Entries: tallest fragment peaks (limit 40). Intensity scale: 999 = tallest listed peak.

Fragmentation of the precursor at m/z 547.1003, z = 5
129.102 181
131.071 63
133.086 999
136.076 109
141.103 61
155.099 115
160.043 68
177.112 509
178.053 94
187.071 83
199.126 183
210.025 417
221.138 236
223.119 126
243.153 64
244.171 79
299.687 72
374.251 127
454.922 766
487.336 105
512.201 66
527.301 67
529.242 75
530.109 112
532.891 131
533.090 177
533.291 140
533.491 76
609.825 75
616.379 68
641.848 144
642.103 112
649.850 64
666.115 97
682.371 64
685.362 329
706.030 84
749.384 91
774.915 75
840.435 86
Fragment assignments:
y1-H2O: 129.102
imm. Y: 136.076
a2: 141.103
y4^2: 244.171
y5-H2O^2: 299.687
y3: 374.251
y11^3: 454.922
y4: 487.336
y23^5: 532.891
y23^5 iso1: 533.090
y23^5 iso2: 533.291
y23^5 iso3: 533.491
y5: 616.379
b13^2: 685.362
b19^3: 706.030
y13^2: 774.915
y14^2: 840.435
Peptide call: APKSQDLAKIMADIRAQYDELARK (0.90)
Modified residues: none
Monoisotopic mass: 2730.4487 Da
Precursor error: +6.0 ppm
Intensity explained: 40%
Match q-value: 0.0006
Protein's organism: Homo sapiens
Residues the ladder does not order: P2-I10, A12-D13, I14-D19, A22-K24

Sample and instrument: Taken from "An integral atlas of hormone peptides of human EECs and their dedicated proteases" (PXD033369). The sample material stems from Homo sapiens. Sample conditions: genotype: CPE knockout. The peptides were measured without protease digestion. MS used: Orbitrap Exploris 480.